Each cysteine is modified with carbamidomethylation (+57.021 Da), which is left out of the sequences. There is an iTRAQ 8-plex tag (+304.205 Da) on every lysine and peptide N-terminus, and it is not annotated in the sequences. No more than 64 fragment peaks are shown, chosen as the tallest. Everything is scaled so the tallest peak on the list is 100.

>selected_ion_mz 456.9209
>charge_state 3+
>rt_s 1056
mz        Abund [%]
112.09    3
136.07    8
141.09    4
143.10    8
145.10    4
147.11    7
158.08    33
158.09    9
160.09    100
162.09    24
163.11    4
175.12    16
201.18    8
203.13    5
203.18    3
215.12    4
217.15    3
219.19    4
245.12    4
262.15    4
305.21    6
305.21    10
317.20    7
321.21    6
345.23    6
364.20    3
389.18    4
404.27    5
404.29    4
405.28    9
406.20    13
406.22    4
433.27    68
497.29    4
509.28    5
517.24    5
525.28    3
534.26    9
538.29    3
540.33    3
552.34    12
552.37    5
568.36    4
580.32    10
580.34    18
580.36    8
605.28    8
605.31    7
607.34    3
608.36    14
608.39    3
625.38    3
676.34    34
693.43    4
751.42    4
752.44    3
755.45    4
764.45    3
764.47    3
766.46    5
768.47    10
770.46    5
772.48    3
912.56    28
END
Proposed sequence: QFIAAQGSSR - almost certain
Molecular formula: C52[13C]7H97N18[15N]O18; Monoisotopic mass: 1367.7464 Da; Error: -4.0 ppm; Intensity explained: 37%; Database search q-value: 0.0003; Neutral mass: 1367.741 Da; Residues the ladder does not order: G7-S8
Annotation: 175.12 -> y1+ | 262.15 -> y2+ | 406.20 -> y4+ | 534.26 -> y5+ | 605.31 -> y6+ | 676.34 -> y7+ | 433.27 -> b1+ | 580.34 -> b2+ | 693.43 -> b3+ | 764.47 -> b4+ | 158.09 -> y1-NH3+ | 245.12 -> y2-NH3+ | 389.18 -> y4-NH3+ | 517.24 -> y5-NH3+ | 405.28 -> a1+ | 552.34 -> a2+ | 112.09 -> R-NH3 immonium | 305.21 -> intact tag

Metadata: Source species: Mus musculus. Experimental condition: material: cultured fibroblast cells; time: 24 h treatment; medium: DMEM with 10% fetal bovine serum; mixed in run: normal NIH-3T3 and Ras-transformed NIH-3T3 cells treated with vehicle (DMSO), geldanamycin, PU-H71 or pochoxime A. Proteolysis: trypsin. Run on TripleTOF 5600.